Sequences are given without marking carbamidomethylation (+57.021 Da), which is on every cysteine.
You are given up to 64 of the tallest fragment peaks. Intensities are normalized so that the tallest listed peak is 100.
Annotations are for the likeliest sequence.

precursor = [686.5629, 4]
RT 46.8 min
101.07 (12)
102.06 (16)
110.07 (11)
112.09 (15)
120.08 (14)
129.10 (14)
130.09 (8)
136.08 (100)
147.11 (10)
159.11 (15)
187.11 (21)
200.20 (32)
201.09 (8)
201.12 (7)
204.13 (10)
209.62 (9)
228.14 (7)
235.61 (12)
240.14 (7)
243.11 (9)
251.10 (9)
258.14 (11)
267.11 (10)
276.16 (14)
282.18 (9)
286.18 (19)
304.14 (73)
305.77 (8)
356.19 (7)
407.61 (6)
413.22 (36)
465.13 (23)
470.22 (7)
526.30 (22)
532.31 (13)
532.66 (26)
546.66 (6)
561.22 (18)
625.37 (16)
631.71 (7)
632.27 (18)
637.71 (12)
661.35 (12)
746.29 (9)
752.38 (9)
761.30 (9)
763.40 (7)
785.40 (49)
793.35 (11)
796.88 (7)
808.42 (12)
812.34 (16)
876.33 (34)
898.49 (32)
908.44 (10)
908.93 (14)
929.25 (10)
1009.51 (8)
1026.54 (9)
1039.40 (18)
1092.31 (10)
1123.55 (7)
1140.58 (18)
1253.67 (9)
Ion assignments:
mz,ion
101.07,imm Q
102.06,imm E
110.07,imm H
112.09,imm R-NH3
129.10,y1-H2O
130.09,y1-NH3
136.08,imm Y
147.11,y1
159.11,int(SV-CO)
187.11,int(SV)
201.09,int(AE)
201.12,int(LS)
228.14,int(LN)
243.11,int(NQ)
258.14,y2-H2O
267.11,int(HE)
276.16,y2
286.18,int(SVV)
304.14,b2
356.19,int(LNQ)
413.22,y3
465.13,b7^2
526.30,y4
546.66,b8^2
561.22,b4
625.37,y5
632.27,b5
637.71,b10-H2O^2
761.30,b6
785.40,y6
898.49,y7
929.25,b7
1009.51,y8-NH3
1026.54,y8
1092.31,b8
1123.55,y9-NH3
1140.58,y9
1253.67,y10
Call: RM(ox)PCAEDYLSVVLNQLCVLHEK + an iron(III) ion in place of three protons (+52.911 Da) (site open)
ID confidence: 0.90
From protein: Albumin (ALB, P02768)
Position in protein: 469-490
Observed mass: 2742.222 Da

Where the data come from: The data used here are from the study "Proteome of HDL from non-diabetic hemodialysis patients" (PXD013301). Sample: Homo sapiens. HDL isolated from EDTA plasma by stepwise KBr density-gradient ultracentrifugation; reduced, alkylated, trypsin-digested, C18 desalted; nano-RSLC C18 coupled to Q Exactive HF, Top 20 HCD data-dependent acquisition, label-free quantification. Recorded for this sample: material: HDL from plasma; clinical group: healthy control (potential kidney donor). Proteins were cut into peptides with trypsin.